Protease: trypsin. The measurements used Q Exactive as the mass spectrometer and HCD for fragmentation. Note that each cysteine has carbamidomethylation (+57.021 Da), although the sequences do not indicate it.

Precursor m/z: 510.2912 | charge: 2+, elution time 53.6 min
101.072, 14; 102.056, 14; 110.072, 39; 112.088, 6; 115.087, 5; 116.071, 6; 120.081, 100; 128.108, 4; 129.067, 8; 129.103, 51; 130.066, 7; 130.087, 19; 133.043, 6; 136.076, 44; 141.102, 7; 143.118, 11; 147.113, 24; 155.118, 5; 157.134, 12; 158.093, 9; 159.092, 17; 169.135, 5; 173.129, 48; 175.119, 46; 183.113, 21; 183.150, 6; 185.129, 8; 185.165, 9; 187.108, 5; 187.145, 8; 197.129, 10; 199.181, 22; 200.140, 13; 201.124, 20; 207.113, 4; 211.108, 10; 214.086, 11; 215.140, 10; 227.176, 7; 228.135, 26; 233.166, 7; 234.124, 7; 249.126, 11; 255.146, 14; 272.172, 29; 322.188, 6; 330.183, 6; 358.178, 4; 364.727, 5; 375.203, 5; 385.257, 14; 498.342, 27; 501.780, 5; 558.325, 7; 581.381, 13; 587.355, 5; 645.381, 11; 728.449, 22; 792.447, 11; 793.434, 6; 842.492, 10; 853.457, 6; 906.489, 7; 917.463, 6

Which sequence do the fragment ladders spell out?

The precursor's neutral mass is 1018.568 Da, given m/z 510.2912 and charge 2+.

We read the y series from the C-terminus, starting from water plus a proton (19.018):
y1 175.119: +156.101 = R
y2 272.172: +97.053 = P
y3 385.257: +113.085 = L/I
y4 498.342: +113.085 = L/I
y5 645.381: +147.039 = M(+15.99)
y6 792.447: +147.066 = F
y7 906.489: +114.042 = N
Between the last y ion and the whole peptide (MH+): 113.09 = L/I

b series from the N-terminal end, starting value H+ (1.007):
b2 228.135: +227.128 = a mass that would fit A + R, or L/I + N, or Q + V
b3 375.203: +147.068 = F

So the match is LNFM(ox)LLPR, and its mass works out to 1018.563 Da. The mass differences alone cannot distinguish L from I.

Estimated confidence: confident
Marked peaks:
- imm. R-NH3, 112.09
- imm. F, 120.08
- y(1)-NH3, 158.09
- y(1), 175.12
- a(2), 200.14
- b(2)-NH3, 211.11
- b(2), 228.14
- y(2)-NH3, 255.15
- y(2), 272.17
- b(3)-NH3, 358.18
- b(3), 375.20
- y(3), 385.26
- y(4), 498.34
- prec-NH3(2+), 501.78
- y(5)-CH4SO, 581.38
- y(5), 645.38
- y(6)-CH4SO, 728.45
- y(6), 792.45
- y(7)-CH4SO, 842.49
- y(7), 906.49